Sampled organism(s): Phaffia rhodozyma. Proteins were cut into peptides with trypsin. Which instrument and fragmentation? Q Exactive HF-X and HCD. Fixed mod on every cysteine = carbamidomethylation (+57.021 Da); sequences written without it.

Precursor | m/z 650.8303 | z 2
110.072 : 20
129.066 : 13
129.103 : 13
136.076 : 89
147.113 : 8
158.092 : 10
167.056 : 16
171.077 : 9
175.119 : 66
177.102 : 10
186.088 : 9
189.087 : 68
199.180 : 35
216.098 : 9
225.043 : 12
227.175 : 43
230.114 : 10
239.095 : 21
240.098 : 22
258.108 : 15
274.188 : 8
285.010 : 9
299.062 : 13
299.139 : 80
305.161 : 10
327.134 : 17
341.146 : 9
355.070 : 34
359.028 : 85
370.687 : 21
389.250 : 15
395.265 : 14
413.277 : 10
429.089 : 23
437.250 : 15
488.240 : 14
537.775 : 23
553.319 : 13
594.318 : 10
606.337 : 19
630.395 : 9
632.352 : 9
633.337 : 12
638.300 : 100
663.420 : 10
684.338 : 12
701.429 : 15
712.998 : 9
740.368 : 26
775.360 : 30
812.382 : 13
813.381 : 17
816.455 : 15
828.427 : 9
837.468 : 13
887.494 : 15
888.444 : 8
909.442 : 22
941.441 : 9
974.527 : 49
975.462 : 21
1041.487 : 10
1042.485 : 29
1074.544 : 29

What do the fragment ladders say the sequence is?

Since the precursor at m/z 650.8303 has charge 2+, its neutral mass is 1299.646 Da.

y series, C-terminal residue first, counted from water plus a proton (19.018):
y1 147.113: +128.095 = K
y ion 389.250: +242.137 = a gap that could be E + L/I, or K + N
y ion 630.395: +241.145 = a gap that could be L/I + Q
y ion 701.429: +71.034 = A
y ion 816.455: +115.026 = D
y ion 887.494: +71.039 = A
y ion 974.527: +87.033 = S
The last y ion falls 326.13 short of MH+, which corresponds to a mass that would fit Y + Y

Partial sequence: [gap 326.13]SADA[gap 241.145][gap 242.137]K.

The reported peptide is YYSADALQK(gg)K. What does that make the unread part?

YY weighs 326.127, for the gap of 326.13.
LQ weighs 241.143, for the gap of 241.145.
K(gg) weighs 242.138, for the gap of 242.137.
The whole peptide comes to 1299.646 Da, against 1299.646 measured.

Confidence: high, 99%
What each peak is: 136.076 is imm. Y; 299.139 is a2; 974.527 is y8; 327.134 is b2; 389.250 is y2; 701.429 is y5; 258.108 is ADA internal; 887.494 is y7; 816.455 is y6; 129.103 is y1-H2O; 630.395 is y4; 147.113 is y1